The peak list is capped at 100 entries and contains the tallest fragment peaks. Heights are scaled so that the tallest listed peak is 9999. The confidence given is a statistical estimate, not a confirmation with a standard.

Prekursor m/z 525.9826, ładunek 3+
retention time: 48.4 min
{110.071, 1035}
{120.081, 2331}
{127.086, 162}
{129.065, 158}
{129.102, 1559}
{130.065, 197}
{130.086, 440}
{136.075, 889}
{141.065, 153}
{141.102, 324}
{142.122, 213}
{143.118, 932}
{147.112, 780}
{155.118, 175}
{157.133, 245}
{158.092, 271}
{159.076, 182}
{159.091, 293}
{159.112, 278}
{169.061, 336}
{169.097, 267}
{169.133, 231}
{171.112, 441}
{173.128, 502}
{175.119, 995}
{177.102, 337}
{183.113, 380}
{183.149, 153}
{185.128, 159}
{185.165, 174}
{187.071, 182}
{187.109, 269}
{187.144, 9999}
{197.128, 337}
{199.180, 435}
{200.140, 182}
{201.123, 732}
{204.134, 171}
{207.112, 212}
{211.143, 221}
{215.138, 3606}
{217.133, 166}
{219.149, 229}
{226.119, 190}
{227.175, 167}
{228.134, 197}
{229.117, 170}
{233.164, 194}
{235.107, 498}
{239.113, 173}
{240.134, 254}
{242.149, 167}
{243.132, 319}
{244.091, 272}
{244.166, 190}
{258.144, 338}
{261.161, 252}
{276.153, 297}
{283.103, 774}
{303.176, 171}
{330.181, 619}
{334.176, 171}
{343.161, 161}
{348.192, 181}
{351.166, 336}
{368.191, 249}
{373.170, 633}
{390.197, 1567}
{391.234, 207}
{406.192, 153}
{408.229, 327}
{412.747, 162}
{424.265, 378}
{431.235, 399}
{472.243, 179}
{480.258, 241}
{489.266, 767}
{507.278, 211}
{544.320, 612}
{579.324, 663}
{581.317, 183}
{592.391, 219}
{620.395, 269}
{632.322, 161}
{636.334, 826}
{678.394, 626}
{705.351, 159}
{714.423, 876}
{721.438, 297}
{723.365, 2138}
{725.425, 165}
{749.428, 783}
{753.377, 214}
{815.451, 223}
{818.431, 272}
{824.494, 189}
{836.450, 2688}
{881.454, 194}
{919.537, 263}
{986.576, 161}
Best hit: RPLGPVELGLLQQR 90%
Modified residues: none
Molecular formula: C70H122N22O19
Calculated mass: 1574.9257 Da
Mass error: +0.2 ppm
Matched intensity: 10%
Bond coverage: 9 of 13
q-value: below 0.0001
Species: Phaeodactylum tricornutum
Measured neutral mass: 1574.926 Da
Residues whose order the peaks leave open: R1-G4, V6-E7
Peak annotations: y1-NH3 at 158.092, y1 at 175.119, b5++ at 261.161, y2 at 303.176, b4 at 424.265, y3 at 431.235, y4 at 544.320, y6 at 714.423, a7 at 721.438, b7 at 749.428, b9 at 919.537
Probably mixed in: TLLSFVNEK, charge 2, m/z 525.80; its peaks: y1 at 147.112, b2 at 215.138, y2 at 276.153, y3 at 390.197, y4 at 489.266, y5 at 636.334, y6 at 723.365, y7 at 836.450

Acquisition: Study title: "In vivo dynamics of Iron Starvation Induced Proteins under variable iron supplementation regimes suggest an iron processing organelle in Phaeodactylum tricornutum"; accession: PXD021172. Sampled organism(s): Phaeodactylum tricornutum. Experimental condition: material: cells. Digestion enzyme: trypsin. Analysis was carried out on Q Exactive Plus.